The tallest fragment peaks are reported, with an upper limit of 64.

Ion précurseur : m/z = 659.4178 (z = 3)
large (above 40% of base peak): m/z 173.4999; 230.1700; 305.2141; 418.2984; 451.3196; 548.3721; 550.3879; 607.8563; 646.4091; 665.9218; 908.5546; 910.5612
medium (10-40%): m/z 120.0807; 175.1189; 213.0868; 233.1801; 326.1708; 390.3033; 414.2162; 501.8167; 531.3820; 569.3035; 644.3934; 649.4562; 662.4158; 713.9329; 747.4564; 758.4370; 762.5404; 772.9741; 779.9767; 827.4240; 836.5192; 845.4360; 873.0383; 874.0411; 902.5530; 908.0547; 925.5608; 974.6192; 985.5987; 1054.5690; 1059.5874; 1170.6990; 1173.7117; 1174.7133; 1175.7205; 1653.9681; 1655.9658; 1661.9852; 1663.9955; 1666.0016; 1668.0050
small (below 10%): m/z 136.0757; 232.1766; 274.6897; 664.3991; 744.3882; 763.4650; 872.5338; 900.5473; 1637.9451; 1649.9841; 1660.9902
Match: (+304.21)-LLDTVRPDIVVK(+304.21) [99%]
Modifications: a TMTpro tag on the N-terminus and a TMTpro tag on K12 | Monoisotopic mass: 1975.2327 Da | Mass error: -0.6 ppm | Share of listed intensity explained: 43% | Protein match: F-box only protein 6 (Fbxo6, Q923V4) | Residues: 148-159 | Residues the ladder does not order: V5-R6, P7-D8
Peaks accounted for: 305.2141 -> tag ion | 326.1708 -> int(PDI) | 390.3033 -> a1 | 418.2984 -> b1 | 451.3196 -> y1 | 501.8167 -> b6(2+) | 531.3820 -> b2 | 550.3879 -> y2 | 607.8563 -> b8(2+) | 646.4091 -> b3 | 649.4562 -> y3 | 664.3991 -> b9(2+) | 665.9218 -> y9(2+) | 713.9329 -> b10(2+) | 747.4564 -> b4 | 762.5404 -> y4 | 763.4650 -> b11(2+) | 779.9767 -> y11(2+) | 974.6192 -> y6 | 985.5987 -> b6-17

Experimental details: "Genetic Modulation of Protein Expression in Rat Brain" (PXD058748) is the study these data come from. Sample from Rattus norvegicus. Experimental condition: material: whole brain. The digesting enzyme was trypsin. Recorded with HCD fragmentation (instrument: Orbitrap Fusion).